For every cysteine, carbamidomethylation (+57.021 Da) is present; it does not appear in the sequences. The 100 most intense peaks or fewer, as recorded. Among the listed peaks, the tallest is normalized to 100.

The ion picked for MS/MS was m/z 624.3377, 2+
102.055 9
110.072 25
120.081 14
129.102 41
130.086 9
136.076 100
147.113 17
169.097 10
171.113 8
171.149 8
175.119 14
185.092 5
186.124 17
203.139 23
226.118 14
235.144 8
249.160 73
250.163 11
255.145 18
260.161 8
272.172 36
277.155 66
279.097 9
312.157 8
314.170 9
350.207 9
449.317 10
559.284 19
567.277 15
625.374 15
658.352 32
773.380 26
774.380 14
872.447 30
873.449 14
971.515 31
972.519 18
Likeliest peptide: IYVVDVGTEPR (99%)
Monoisotopic mass: 1246.6558 Da
Bonds covered: 7 of 10
Precursor neutral mass: 1246.661 Da
Order not fixed by the main ion series: I1-Y2, G7-E9
Peaks accounted for: 102.055 (imm(E)), 136.076 (imm(Y)), 175.119 (y1), 249.160 (a2), 250.163 (a2 iso1), 255.145 (y2-NH3), 272.172 (y2), 277.155 (b2), 314.170 (int VVD), 559.284 (y5), 658.352 (y6), 773.380 (y7), 774.380 (y7 iso1), 872.447 (y8), 873.449 (y8 iso1), 971.515 (y9), 972.519 (y9 iso1)

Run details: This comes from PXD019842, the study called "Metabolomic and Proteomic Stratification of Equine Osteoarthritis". Organism(s): Equus caballus. Recorded for this sample: material: synovial fluid; extract: ProteoMiner depleted. The enzyme used for digestion was trypsin. The mass spectrometer used for acquisition was Q Exactive.